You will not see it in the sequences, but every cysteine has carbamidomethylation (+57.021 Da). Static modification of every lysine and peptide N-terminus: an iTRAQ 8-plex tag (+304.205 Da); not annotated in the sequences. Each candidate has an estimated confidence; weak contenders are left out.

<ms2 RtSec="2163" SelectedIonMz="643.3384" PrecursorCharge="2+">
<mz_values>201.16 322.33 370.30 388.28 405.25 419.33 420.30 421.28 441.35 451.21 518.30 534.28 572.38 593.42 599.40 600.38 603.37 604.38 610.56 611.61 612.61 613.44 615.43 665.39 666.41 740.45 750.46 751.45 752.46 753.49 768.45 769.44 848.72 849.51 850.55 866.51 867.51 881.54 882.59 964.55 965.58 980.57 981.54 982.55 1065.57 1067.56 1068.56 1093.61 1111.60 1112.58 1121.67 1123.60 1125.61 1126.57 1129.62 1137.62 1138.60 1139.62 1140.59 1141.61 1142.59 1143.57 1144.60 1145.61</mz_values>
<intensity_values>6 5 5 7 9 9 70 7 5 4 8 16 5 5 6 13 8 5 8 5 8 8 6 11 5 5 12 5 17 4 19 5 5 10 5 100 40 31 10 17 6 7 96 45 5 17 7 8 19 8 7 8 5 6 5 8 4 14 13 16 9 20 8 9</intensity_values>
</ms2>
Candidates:
#1 DNSFITER | very strong
Modified residues: only the fixed ones | Elemental formula: C48[13C]7H88N15[15N]O19 | Calculated monoisotopic mass: 1284.6617 Da | Precursor mass error: +0.4 ppm | Backbone bonds with an ion: 6 of 7 | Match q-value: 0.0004 | Neutral mass: 1284.662 Da
Identified fragments:
- 405.25: y3 +TER
- 518.30: y4 +I
- 665.39: y5 +F
- 752.46: y6 +S
- 866.51: y7 +N
- 420.30: b1 +D
- 534.28: b2 +N
- 768.45: b4 +SF
- 881.54: b5 +I
- 1111.60: b7 +TE
- 388.28: y3-NH3
- 849.51: y7-NH3
- 603.37: b3-H2O
- 750.46: b4-H2O
- 964.55: b6-H2O
- 1093.61: b7-H2O
- 593.42: a3
- 740.45: a4
- 421.28: b1 M+1
- 666.41: y5 M+1
- 753.49: y6 M+1
- 769.44: b4 M+1
- 850.55: y7-NH3 M+1
- 867.51: y7 M+1
- 882.59: b5 M+1
- 1112.58: b7 M+1

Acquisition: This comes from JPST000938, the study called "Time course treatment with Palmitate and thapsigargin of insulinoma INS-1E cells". Organism of origin: Rattus rattus. The sample: material: INS-1E insulinoma cells; strain: INS-1E. Proteolytic enzyme: trypsin. Mass spectrometer LTQ Orbitrap Velos, fragmentation CID. MS2 resolution: low (0.5 m/z tolerance).